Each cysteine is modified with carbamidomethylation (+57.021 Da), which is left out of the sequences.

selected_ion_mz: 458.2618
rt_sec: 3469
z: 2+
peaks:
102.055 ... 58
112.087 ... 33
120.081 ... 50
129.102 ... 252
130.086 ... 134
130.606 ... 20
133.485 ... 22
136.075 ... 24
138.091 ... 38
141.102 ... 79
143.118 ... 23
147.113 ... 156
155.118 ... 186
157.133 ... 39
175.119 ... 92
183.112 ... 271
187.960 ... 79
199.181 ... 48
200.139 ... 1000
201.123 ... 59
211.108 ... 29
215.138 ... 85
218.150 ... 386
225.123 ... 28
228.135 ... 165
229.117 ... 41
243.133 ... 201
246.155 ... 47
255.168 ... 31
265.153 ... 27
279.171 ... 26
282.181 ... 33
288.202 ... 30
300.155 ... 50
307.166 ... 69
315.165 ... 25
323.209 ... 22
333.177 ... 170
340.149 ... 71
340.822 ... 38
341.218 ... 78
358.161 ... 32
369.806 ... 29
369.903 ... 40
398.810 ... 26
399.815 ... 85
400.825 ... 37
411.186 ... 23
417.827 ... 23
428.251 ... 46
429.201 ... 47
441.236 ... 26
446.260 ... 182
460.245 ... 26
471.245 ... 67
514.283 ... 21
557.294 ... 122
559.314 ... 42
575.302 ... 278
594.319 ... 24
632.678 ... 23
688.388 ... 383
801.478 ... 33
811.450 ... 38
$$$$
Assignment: NLLELDAK - 99%
Modifications: none
Calculated monoisotopic mass: 914.5073 Da
Share of listed intensity explained: 70%
From protein: U6 snRNA (guanine-N(2))-methyltransferase THUMPD2 (THUMPD2, Q9BTF0)
Protein positions: 114-121
Precursor neutral mass: 914.509 Da
Assigned peaks:
- 200.14: a2
- 218.15: y2
- 688.39: y6
- 575.30: y5
- 129.10: y1-H2O
- 243.13: internal LE
- 446.26: y4
- 333.18: y3
- 228.14: b2
- 147.11: y1
- 130.09: y1-NH3
- 557.29: y5-H2O
- 215.14: internal LE-CO
- 341.22: b3
- 340.15: internal ELD-H2O
- 471.25: internal LELD
- 201.12: y2-NH3
- 102.06: imm E
- 300.16: internal LDA
- 429.20: internal ELDA
- 428.25: y4-H2O
- 229.12: internal LD
- 801.48: y7
- 358.16: internal ELD
- 211.11: b2-NH3
- 225.12: internal LE-H2O
- 315.17: y3-H2O
- 323.21: b3-H2O

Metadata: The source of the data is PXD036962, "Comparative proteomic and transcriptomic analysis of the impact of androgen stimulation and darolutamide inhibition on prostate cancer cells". The sample derives from Homo sapiens. Experimental condition: strain: VCaP; material: prostate cancer cell line. Digestion protease: trypsin. Spectra from Q Exactive Plus, fragmentation method HCD.